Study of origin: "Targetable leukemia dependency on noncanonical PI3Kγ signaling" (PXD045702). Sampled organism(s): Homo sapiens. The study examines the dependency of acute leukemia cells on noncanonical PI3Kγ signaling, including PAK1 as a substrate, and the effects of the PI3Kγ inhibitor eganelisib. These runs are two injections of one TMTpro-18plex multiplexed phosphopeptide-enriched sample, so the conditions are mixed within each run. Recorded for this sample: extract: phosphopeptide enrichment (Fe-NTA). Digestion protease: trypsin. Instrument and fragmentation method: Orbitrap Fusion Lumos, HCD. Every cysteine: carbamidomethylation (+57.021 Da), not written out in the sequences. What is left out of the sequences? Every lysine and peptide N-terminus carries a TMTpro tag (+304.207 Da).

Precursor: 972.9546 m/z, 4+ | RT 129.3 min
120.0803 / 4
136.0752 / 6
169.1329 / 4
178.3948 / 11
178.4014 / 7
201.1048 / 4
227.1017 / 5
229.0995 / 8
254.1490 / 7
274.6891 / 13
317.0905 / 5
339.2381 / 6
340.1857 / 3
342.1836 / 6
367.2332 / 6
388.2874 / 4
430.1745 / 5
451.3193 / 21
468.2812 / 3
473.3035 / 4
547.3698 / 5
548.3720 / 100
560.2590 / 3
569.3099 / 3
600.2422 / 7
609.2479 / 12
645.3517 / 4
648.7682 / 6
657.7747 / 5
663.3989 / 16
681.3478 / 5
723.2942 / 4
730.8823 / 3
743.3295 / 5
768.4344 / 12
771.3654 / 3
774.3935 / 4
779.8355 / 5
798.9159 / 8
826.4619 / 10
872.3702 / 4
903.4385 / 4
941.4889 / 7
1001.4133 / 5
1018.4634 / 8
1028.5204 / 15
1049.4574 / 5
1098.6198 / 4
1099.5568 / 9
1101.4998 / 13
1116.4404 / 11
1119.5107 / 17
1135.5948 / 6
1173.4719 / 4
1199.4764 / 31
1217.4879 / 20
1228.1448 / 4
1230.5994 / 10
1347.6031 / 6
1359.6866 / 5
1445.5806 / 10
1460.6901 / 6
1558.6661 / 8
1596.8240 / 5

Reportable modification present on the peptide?
Yes, as follows: phosphorylation on S1.

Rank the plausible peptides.
1) S[Phospho]VGDEEDTPMICSSIVSTPVGIMASDYDPK (very strong)

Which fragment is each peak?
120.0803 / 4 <n/a>
136.0752 / 6 <Y immonium>
169.1329 / 4 <n/a>
178.3948 / 11 <n/a>
178.4014 / 7 <n/a>
201.1048 / 4 <int. PM-CO>
227.1017 / 5 <n/a>
229.0995 / 8 <int. PM>
254.1490 / 7 <int. PVG>
274.6891 / 13 <y2 2+>
317.0905 / 5 <n/a>
339.2381 / 6 <n/a>
340.1857 / 3 <n/a>
342.1836 / 6 <int. PMI>
367.2332 / 6 <int. PVGI>
388.2874 / 4 <n/a>
430.1745 / 5 <n/a>
451.3193 / 21 <y1>
468.2812 / 3 <n/a>
473.3035 / 4 <b2-H3PO4>
547.3698 / 5 <n/a>
548.3720 / 100 <y2>
560.2590 / 3 <n/a>
569.3099 / 3 <int. PVGIMA>
600.2422 / 7 <n/a>
609.2479 / 12 <n/a>
645.3517 / 4 <b4-H3PO4>
648.7682 / 6 <n/a>
657.7747 / 5 <n/a>
663.3989 / 16 <y3>
681.3478 / 5 <n/a>
723.2942 / 4 <n/a>
730.8823 / 3 <n/a>
743.3295 / 5 <b4>
768.4344 / 12 <n/a>
771.3654 / 3 <n/a>
774.3935 / 4 <b5-H3PO4>
779.8355 / 5 <n/a>
798.9159 / 8 <y12 2+>
826.4619 / 10 <y4>
872.3702 / 4 <b5>
903.4385 / 4 <b6-H3PO4>
941.4889 / 7 <y5>
1001.4133 / 5 <b6>
1018.4634 / 8 <b7-H3PO4>
1028.5204 / 15 <y6>
1049.4574 / 5 <n/a>
1098.6198 / 4 <n/a>
1099.5568 / 9 <y7>
1101.4998 / 13 <n/a>
1116.4404 / 11 <b7>
1119.5107 / 17 <b8-H3PO4>
1135.5948 / 6 <n/a>
1173.4719 / 4 <n/a>
1199.4764 / 31 <b8-H2O>
1217.4879 / 20 <b8>
1228.1448 / 4 <n/a>
1230.5994 / 10 <y8>
1347.6031 / 6 <b10-H3PO4>
1359.6866 / 5 <n/a>
1445.5806 / 10 <b10>
1460.6901 / 6 <b11-H3PO4>
1558.6661 / 8 <b11>
1596.8240 / 5 <y12>

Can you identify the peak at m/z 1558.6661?
m/z 1558.6661 is assigned as b11, that is, the first 11 residues (SVGDEEDTPMI), charge 1+.

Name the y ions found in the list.
y1, y2, y3, y4, y5, y6, y7, y8 and y12.

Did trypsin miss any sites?
Zero.

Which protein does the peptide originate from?
Transcription factor HIVEP2 (HIVEP2, P31629), residues 702 to 731.